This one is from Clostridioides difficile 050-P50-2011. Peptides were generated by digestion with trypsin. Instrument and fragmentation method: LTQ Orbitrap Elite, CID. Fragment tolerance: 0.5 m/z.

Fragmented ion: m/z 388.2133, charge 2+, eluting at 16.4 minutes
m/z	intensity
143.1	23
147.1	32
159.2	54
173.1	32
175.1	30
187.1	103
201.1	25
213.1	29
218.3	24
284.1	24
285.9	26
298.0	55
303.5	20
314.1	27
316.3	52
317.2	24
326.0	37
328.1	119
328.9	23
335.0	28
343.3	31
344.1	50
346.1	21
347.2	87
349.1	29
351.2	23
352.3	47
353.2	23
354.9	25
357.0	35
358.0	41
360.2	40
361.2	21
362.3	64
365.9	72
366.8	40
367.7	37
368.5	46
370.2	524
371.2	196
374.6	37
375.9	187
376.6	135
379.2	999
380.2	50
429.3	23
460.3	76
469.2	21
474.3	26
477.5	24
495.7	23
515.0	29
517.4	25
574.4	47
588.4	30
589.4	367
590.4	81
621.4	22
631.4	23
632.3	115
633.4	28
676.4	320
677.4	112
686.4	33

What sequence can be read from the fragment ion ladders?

The precursor has m/z 388.2133 and charge 2+, which gives a neutral mass of 774.412 Da.

y ladder (C-terminus first), start = water + proton (19.018):
y1 147.1: +128.1 = K/Q
y3 347.2: +200.1 = perhaps A + E, or C + P, or L/I + S, or T + V (order unknown)
y4 460.3: +113.1 = L/I
y5 589.4: +129.1 = E
y6 676.4: +87.0 = S
End of the y ladder to MH+: 99.0 = V

The b series is read from the N-terminus and starts from a proton (1.007):
b ion 187.1: +186.1 = perhaps W, or A + D, or E + G, or S + V (order unknown)
b ion 316.3: +129.2 = E
b ion 429.3: +113.0 = L/I
Subtracting water and the last b ion from MH+: 328.1 = a gap (residues unknown)

These singly charged ions give only part of the sequence: VSEL<gap 200.1>(K/Q). Any L could be I.

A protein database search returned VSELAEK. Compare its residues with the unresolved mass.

AE accounts for the 200.1 gap (calc. 200.080).
Calculated mass 774.412 Da; observed 774.412 Da.

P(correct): 90%
Peak labels:
147.1: y1
159.2: a2
187.1: b2
316.3: b3
347.2: y3
379.2: p-H2O++
429.3: b4
460.3: y4
589.4: y5
590.4: y5 M+1
676.4: y6
677.4: y6 M+1